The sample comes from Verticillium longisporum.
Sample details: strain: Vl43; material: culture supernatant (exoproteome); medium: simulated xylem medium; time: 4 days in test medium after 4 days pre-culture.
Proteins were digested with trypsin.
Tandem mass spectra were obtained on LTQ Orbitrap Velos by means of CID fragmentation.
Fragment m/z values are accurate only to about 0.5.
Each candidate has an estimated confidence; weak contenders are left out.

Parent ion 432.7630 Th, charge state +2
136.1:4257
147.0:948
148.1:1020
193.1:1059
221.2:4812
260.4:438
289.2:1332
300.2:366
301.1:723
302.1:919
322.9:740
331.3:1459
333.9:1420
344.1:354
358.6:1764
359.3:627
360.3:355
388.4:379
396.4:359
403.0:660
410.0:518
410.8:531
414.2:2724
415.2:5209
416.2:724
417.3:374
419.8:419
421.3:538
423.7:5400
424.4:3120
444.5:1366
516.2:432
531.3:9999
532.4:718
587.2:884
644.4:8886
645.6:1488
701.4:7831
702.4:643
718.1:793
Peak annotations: y1 +K at 147.0; y3 +AL at 331.3; y4 +I at 444.5; y5 +S at 531.3; y6 +L at 644.4; y6++ at 322.9; y7 +G at 701.4; b2 +YG at 221.2; b3 +L at 333.9; b4 +S at 421.3; b5-H2O at 516.2; b6-H2O at 587.2; a2 at 193.1; p-H2O++ at 423.7; y5 13C at 532.4; y6 13C at 645.6; y7 13C at 702.4
Peptide call: YGLSIALK
P(correct): 99%
Modifications: none; Molecular formula: C41H69N9O11; Calculated mass: 863.5117 Da; Precursor neutral mass: 863.511 Da; Stretches of unproven order: A6-L7